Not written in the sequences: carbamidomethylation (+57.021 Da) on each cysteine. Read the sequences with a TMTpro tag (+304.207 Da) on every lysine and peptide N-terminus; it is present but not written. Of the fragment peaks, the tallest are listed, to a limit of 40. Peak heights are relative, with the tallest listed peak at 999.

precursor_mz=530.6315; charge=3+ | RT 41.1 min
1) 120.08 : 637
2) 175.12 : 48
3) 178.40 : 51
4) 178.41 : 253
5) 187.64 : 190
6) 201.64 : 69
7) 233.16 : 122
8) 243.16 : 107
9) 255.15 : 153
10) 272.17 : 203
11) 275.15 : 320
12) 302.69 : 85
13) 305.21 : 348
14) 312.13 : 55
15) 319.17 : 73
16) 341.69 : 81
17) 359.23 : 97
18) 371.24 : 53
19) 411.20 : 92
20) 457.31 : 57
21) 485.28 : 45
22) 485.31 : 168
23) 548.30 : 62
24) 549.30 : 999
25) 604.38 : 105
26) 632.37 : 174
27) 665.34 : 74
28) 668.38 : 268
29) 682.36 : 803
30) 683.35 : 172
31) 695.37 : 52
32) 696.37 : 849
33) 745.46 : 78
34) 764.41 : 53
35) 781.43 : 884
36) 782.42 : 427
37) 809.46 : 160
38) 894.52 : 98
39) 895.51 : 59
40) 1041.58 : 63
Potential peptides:
  PM(+15.99)FIVNT(-18.01)NVPR: 85%
  something else: 15%
Formula: C66[13C]7H117N17[15N]2O18S
Calculated monoisotopic mass: 1588.8720 Da
Mass error: +0.4 ppm
Cleavages seen: 8 of 10
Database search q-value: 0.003
Species: Homo sapiens
Precursor neutral mass: 1588.873 Da
Order not fixed by the main ion series: P1-M2, N6-T7
Fragment annotation:
120.08	imm. F
175.12	y1
255.15	y2-NH3
272.17	y2
305.21	cleaved tag
312.13	int. NT(-18.01)N
341.69	y6++
371.24	y3
411.20	int. VNT(-18.01)N
485.28	y4
485.31	b2-CH4SO
549.30	b2
632.37	b3-CH4SO
665.34	y6-NH3
668.38	a3
682.36	y6
696.37	b3
745.46	b4-CH4SO
764.41	y7-NH3
781.43	y7
809.46	b4
894.52	y8
1041.58	y9

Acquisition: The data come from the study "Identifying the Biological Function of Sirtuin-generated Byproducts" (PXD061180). The sample was sourced from Homo sapiens. Conditions of this sample: strain: HCT116; material: cell lysate; extract: soluble fraction after 48-58 °C heat gradient; multiplexed treatments: water control, O-acetyl-ADP-ribose, ADP-ribose, nicotinamide, NAD, AMP (1 mM each). The peptides come from proteins digested with trypsin. Instrument used: Orbitrap Fusion Lumos. Fragmentation used: HCD.